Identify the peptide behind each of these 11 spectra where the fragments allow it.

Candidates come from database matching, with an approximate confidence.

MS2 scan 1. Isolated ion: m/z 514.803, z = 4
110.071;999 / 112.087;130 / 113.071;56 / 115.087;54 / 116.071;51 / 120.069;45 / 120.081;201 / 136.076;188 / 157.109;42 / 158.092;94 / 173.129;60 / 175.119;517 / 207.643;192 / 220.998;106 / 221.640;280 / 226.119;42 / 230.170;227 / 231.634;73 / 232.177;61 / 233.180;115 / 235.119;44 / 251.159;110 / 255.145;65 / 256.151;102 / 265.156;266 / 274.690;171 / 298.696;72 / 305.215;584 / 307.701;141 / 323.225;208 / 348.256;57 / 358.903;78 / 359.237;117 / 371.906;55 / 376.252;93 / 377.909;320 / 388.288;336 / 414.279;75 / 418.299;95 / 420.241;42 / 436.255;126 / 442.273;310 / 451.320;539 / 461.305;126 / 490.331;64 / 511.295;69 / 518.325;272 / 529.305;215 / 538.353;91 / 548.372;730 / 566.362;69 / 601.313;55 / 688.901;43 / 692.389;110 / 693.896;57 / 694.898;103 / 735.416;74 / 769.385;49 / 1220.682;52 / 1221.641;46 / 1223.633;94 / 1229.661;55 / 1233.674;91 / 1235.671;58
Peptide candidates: {"(+304.21)-HSIK(+304.21)GMNMPK(+304.21) picked at isotope +1": "probable"}
Peak identities:
110.071,Imm-H
548.372,y2
305.215,tag ion
451.320,y1
377.909,b5+++
442.273,b1
221.640,b1++
265.156,b2++
529.305,b2
274.690,y2++
359.237,b4+++ 13C
256.151,b2-H2O++
358.903,b4+++
414.279,a1
735.416,internal K(+304.21)GMN
511.295,b2-H2O
566.362,b5++
490.331,internal K(+304.21)G
688.901,b7++

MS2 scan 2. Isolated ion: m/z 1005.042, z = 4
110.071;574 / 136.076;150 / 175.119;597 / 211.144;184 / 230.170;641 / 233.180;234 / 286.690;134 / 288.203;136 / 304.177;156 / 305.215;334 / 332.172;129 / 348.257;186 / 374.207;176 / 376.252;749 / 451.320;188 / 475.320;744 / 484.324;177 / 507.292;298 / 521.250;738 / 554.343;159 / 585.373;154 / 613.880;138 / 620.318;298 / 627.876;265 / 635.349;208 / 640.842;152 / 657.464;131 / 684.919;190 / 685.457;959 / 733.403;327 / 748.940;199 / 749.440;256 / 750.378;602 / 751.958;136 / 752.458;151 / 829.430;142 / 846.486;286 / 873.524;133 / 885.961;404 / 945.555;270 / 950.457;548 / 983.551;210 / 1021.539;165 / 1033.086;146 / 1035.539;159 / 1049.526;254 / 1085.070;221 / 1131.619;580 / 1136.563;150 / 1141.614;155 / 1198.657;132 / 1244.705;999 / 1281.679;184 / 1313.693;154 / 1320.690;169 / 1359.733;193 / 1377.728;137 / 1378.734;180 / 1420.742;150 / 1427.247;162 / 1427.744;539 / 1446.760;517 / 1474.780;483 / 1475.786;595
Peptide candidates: {"(+304.21)-AVPIPPHPIYIPPSMM(+15.99)EHTLPPPPSGLPFNAQPR picked at isotope +1": "possible", "(+304.21)-AVPIPPHPIYIPPSM(+15.99)MEHTLPPPPSGLPFNAQPR picked at isotope +1": "possible"}
These differ only in where the modification sits.
Peak identities under the best match:
685.457,b4
376.252,b1
475.320,b2
175.119,y1
1475.786,y14 13C
110.071,Imm-H
1474.780,y14
305.215,tag ion
348.257,a1
1378.734,y13 13C
374.207,internal PIY
640.842,y12++
752.458,b11++ 13C
136.076,Imm-Y
829.430,y7
613.880,b9++
1377.728,y13
751.958,b11++
657.464,a4
332.172,internal PPH

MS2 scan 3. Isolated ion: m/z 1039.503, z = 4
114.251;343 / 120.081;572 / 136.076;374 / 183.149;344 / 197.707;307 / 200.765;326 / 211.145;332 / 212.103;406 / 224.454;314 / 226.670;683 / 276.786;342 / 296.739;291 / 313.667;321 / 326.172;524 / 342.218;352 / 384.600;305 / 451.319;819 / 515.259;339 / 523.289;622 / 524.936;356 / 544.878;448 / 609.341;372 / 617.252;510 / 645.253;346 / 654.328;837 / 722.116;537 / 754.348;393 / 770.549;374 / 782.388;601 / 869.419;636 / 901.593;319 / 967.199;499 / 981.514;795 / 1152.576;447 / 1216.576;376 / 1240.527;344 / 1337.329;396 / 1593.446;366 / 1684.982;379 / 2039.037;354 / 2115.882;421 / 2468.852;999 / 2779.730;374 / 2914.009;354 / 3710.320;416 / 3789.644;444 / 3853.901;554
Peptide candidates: {"(+304.21)-SMMQSLSQNPDLAAQMMLNNPLFAGNPQLQEQM(+15.99)R picked at isotope +1": "unlikely", "(+304.21)-SMMQSLSQN(+0.98)PDLAAQMMLNNPLFAGNPQLQEQM(+15.99)R": "unlikely", "(+304.21)-SMMQSLSQNPDLAAQMMLN(+0.98)NPLFAGNPQLQEQM(+15.99)R": "unlikely"}
Either deamidation, or the instrument picked a heavier isotope.
Peak identities under the best match:
654.328,b3
981.514,y8-CH4SO
869.419,b5
523.289,b2
782.388,b4
120.081,Imm-F
1152.576,y10-CH4SO
1216.576,y10
515.259,y4-CH4SO

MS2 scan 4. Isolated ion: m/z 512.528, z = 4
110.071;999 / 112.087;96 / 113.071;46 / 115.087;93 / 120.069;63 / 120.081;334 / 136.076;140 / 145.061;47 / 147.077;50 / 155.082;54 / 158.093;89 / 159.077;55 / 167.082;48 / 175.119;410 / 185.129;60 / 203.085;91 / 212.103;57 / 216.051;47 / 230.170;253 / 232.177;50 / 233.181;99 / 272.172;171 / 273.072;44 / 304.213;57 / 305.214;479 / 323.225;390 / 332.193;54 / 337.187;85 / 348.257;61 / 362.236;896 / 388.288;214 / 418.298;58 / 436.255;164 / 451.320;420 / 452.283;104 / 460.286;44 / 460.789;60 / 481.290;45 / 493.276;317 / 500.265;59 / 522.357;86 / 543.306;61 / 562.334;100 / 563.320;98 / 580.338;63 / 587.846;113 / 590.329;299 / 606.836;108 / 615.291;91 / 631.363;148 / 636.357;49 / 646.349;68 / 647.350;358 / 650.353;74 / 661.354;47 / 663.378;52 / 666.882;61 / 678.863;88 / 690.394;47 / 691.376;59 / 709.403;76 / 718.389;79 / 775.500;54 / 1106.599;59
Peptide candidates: {"(+304.21)-GPMTGSSGGDR(+28.03)GGFK(+304.21)": "likely"}
Peak identities:
362.236,b1
305.214,tag ion
451.320,y1
120.081,Imm-F
590.329,b3
606.836,y9++
562.334,a3
563.320,y8++
678.863,y11++
650.353,y10++
691.376,b4
663.378,a4

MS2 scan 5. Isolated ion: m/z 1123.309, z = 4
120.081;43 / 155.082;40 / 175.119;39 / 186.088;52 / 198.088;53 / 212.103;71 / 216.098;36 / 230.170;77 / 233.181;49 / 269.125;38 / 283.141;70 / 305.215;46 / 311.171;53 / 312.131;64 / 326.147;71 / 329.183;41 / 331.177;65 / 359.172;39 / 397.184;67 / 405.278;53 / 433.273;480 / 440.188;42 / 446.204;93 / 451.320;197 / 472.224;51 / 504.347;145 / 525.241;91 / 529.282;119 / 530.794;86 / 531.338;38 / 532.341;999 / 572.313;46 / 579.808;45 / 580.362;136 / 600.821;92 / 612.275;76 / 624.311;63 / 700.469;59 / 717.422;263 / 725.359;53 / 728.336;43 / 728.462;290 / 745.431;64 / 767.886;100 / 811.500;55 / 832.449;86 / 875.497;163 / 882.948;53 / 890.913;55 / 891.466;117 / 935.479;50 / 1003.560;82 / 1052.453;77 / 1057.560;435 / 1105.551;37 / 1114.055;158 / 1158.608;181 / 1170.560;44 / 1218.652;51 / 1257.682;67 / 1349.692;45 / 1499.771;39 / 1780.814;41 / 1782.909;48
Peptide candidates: {"(+304.21)-QVPVM(+15.99)QGTGMQGASIQGGSQPGGFSPGQNQVTPQDHEK(+304.21) picked at isotope +1": "probable"}
Peak identities:
532.341,b2
433.273,b1
1057.560,y6
728.462,b4
717.422,y3
451.320,y1
1158.608,y7
875.497,b5
1114.055,y18++
504.347,a2
580.362,y2
529.282,y6++
891.466,y13++
446.204,internal PGGFS
525.241,internal PGQNQ
832.449,y4
1003.560,b6
212.103,internal PGG
283.141,internal QPG
397.184,internal PGQN
1257.682,y8
624.311,internal PGQNQV
700.469,a4
811.500,b5-CH4SO
198.088,internal SQ-H2O
882.948,y13-NH3++
405.278,a1
311.171,internal SIQ-H2O
186.088,internal QG
472.224,internal PVM(+15.99)Q
1218.652,b9
305.215,tag ion
579.808,y7++
1349.692,b10
120.081,Imm-F
329.183,internal SIQ
155.082,internal PG
1499.771,y10
359.172,internal PGGF
1105.551,y18-NH3++
216.098,internal SQ

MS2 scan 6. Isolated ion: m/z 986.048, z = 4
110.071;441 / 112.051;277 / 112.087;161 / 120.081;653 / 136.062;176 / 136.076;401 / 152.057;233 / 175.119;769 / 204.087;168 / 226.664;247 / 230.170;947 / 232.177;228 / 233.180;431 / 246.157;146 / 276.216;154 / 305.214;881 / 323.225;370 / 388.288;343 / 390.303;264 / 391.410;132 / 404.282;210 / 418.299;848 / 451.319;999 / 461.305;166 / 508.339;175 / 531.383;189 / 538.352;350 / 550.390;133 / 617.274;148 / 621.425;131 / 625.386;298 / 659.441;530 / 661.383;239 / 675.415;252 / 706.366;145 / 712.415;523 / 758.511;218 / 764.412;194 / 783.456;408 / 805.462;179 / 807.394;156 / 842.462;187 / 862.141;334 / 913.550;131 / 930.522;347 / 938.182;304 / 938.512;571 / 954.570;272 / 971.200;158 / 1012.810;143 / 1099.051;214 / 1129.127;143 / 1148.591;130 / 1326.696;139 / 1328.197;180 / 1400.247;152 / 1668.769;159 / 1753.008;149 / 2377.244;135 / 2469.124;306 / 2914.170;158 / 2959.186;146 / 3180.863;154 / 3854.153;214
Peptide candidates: {"(+304.21)-VGTSDK(+304.21)TK(+304.21)YYLQDGDLDVVFASSSK(+304.21) picked at isotope +1": "probable"}
Peak identities:
451.319,y1
305.214,tag ion
120.081,Imm-F
938.512,b17+++ 13C
712.415,y4
783.456,y5
136.076,Imm-Y
538.352,y2
930.522,y6
862.141,b15+++
938.182,b17+++
625.386,y3
404.282,b1
764.412,b5
461.305,b2
971.200,b18+++

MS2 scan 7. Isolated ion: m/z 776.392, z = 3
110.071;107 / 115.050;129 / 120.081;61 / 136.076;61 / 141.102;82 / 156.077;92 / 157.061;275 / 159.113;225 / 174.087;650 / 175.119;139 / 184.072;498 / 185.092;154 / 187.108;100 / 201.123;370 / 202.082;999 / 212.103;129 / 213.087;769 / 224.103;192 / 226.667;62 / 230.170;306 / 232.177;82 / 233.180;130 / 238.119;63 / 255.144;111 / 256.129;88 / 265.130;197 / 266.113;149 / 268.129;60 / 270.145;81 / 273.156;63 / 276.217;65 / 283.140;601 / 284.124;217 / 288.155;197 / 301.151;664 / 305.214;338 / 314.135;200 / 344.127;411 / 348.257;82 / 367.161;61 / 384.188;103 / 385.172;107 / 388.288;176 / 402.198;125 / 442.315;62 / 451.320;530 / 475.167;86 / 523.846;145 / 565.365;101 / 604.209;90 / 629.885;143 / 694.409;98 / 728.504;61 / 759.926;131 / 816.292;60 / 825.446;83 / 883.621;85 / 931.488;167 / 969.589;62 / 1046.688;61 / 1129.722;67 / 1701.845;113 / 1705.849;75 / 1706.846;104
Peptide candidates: {"NSVTPDMMEEM(+15.99)YK(+304.21)K(+304.21)": "unlikely", "NSVTPDMM(+15.99)EEMYK(+304.21)K(+304.21)": "unlikely", "NSVTPDM(+15.99)MEEMYK(+304.21)K(+304.21)": "unlikely"}
These differ only in where the modification sits.
Peak identities under the best match:
202.082,b2
213.087,internal PD
301.151,b3
174.087,a2
283.140,b3-H2O
451.320,y1
184.072,b2-H2O
344.127,internal PDM
201.123,internal VT
305.214,tag ion
159.113,internal SV-CO
284.124,b3-NH3
314.135,internal TPD
288.155,internal SVT
185.092,internal PD-CO
523.846,y3++
402.198,b4
385.172,b4-NH3
384.188,b4-H2O
187.108,internal SV
604.209,internal PDMME
475.167,internal PDMM
883.621,y2
270.145,internal SVT-H2O
1129.722,y4-CH4SO
273.156,a3
442.315,y2++
1046.688,y3
136.076,Imm-Y

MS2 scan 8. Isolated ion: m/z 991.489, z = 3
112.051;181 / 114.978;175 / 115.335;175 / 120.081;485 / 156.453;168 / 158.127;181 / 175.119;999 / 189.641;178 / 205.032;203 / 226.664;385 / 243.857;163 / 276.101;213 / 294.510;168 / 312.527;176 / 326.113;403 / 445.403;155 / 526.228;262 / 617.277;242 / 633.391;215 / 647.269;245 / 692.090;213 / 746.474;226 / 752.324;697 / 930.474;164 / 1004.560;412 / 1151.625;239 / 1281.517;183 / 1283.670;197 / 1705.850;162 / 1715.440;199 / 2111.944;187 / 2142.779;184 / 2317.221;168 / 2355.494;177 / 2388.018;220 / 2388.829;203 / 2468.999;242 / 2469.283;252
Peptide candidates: {"(+304.21)-LTNLEEFMAANNNLELVPESLC(+47.98)R": "possible"}
Peak identities:
175.119,y1
752.324,y6
120.081,Imm-F
1004.560,b6
326.113,y2
526.228,y4
1151.625,b7
746.474,b4
633.391,b3

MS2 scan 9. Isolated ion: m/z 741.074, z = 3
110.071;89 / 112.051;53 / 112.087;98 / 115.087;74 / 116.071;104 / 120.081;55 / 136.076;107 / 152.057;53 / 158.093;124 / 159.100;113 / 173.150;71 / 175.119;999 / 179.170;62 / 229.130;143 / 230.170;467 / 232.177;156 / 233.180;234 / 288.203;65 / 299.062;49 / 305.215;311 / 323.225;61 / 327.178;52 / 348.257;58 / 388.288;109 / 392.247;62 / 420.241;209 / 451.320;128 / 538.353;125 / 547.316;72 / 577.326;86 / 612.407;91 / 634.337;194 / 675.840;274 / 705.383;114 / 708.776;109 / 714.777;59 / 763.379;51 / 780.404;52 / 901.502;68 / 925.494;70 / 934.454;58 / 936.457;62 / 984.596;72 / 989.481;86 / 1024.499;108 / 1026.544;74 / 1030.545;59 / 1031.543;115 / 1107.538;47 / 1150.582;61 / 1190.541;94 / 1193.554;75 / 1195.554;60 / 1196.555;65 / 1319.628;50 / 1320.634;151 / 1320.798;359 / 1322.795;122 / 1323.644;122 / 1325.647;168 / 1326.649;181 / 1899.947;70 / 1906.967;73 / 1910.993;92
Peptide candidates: {"(+304.21)-DVDEK(+304.21)TGNSESK(+304.21)": "probable"}
Peak identities:
305.215,tag ion
420.241,b1
634.337,b3
451.320,y1
538.353,y2
1026.544,y7
925.494,y6
901.502,y11++
392.247,a1
763.379,b4

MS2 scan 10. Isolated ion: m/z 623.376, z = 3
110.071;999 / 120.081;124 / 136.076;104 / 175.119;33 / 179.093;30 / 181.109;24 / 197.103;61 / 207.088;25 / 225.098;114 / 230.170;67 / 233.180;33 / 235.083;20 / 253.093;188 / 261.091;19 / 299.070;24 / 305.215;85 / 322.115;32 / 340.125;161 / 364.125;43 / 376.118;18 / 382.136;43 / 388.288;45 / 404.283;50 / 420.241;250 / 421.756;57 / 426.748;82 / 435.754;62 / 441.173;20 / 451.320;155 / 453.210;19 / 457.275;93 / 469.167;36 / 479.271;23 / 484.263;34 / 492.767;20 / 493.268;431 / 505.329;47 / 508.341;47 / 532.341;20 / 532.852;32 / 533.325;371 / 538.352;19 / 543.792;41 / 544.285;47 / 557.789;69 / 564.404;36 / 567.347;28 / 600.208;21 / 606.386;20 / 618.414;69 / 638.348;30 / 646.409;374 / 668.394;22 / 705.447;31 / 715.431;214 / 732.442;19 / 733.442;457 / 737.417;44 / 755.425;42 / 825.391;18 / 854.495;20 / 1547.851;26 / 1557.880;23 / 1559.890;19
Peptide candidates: not identified

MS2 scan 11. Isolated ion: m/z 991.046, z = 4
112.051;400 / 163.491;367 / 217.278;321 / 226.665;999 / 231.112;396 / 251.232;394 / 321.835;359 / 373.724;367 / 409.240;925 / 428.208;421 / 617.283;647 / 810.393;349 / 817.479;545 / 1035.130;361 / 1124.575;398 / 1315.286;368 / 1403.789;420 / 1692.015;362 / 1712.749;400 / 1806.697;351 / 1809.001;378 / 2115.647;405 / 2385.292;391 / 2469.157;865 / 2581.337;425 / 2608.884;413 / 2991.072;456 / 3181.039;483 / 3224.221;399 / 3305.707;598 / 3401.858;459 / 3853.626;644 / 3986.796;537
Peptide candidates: {"(+304.21)-AAEAVAAAVGTGATTAAVMAAAGIAAIGPAK(+304.21)ELEAER picked at isotope +1": "possible"}
Peak identities:
817.479,b6
1403.789,y10

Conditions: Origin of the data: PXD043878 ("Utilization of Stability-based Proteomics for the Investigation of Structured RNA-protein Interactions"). The material is from Homo sapiens. Digestion was done with trypsin. The fragmentation method was HCD, and the measurements were made on Orbitrap Exploris 480.